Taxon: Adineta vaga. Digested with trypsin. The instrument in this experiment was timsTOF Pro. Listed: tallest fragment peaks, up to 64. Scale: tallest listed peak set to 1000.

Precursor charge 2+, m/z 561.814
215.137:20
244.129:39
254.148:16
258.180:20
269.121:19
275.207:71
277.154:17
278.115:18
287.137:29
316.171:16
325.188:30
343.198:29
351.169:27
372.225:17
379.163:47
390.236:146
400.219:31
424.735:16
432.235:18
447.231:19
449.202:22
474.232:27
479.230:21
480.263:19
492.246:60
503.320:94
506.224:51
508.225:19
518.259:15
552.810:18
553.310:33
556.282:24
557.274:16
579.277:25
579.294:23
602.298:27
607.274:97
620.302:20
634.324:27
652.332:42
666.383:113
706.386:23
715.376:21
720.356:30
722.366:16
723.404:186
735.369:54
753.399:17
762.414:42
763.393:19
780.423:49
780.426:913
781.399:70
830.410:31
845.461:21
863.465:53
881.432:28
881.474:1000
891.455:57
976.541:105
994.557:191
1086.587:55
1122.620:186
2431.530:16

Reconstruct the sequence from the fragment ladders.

The precursor appears at m/z 561.814 with charge 2+; its neutral mass is 1121.613 Da.

y ladder from the C-terminus, baseline water + proton = 19.018:
y2 275.207: +256.189 = perhaps K + K
y3 390.236: +115.029 = D
y4 503.320: +113.084 = L/I
y5 666.383: +163.063 = Y
y6 723.404: +57.021 = G
y7 780.426: +57.022 = G
y8 881.474: +101.048 = T
y9 994.557: +113.083 = L/I
From the final y ion to the full peptide (MH+): 128.06 = a gap, perhaps Q, or A + G

b ladder (N-terminus first), start = proton (1.007):
b? 343.198: +342.191 = a gap, perhaps R + W
b? 400.219: +57.021 = G
b? 620.302: +220.083 = a gap, perhaps G + Y

From these steps alone: [gap 128.06]LTGGYLD[gap 256.189]. L is written for L/I.

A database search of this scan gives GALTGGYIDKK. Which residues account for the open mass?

GA weighs 128.059, for the gap of 128.06.
KK weighs 256.190, for the gap of 256.189.
The whole peptide comes to 1121.608 Da, against 1121.613 measured.

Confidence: 99%
Annotated peaks: 215.14 internal LT | 244.13 internal DK | 258.18 y2-NH3 | 275.21 y2 | 277.15 internal YI | 278.12 internal GGY | 325.19 b4-H2O | 343.20 b4 | 372.23 y3-H2O | 379.16 internal TGGY | 390.24 y3 | 400.22 b5 | 432.24 y8-H2O(2+) | 449.20 internal GYID | 503.32 y4 | 552.81 precursor-H2O(2+) | 602.30 b7-H2O | 620.30 b7 | 666.38 y5 | 715.38 b8-H2O | 723.40 y6 | 762.41 y7-H2O | 763.39 y7-NH3 | 780.43 y7 | 830.41 b9-H2O | 863.47 y8-H2O | 881.47 y8 | 976.54 y9-H2O | 994.56 y9 | 1122.62 precursor